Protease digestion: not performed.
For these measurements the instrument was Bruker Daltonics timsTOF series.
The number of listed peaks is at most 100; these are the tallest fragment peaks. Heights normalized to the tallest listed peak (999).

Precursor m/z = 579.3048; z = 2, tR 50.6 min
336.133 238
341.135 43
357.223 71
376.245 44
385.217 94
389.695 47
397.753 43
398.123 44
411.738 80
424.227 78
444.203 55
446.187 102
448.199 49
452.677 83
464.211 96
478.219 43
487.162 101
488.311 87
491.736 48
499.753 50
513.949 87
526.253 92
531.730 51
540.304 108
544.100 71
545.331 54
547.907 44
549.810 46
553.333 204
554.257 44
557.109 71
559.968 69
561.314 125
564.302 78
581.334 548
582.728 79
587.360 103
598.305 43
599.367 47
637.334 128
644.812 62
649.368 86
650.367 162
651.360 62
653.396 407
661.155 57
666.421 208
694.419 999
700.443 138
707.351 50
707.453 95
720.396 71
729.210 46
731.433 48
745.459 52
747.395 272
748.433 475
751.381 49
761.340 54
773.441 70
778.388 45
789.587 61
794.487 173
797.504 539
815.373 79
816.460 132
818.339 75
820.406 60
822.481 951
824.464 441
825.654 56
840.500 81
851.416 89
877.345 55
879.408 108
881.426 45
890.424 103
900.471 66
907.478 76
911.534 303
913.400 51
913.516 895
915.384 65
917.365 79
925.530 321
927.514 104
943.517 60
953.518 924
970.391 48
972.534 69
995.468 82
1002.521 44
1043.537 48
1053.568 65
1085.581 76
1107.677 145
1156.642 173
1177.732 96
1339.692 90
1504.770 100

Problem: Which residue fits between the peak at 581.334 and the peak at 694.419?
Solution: The gap is 113.085, which matches leucine or isoleucine (L/I), residue mass 113.084.

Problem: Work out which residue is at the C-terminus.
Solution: W = tryptophan.

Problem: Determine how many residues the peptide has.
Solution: Length: 9 residues.

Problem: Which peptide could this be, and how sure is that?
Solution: DRLPVIQMW
Assignment confidence: almost certain, 99%
Next best: -

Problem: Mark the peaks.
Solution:
336.133 y2
357.223 a3
385.217 b3
411.738 b7²⁺
446.187 y3-H2O
564.302 b5-NH3
581.334 b5
666.421 a6
694.419 b6
794.487 a7
822.481 b7
925.530 a8
953.518 b8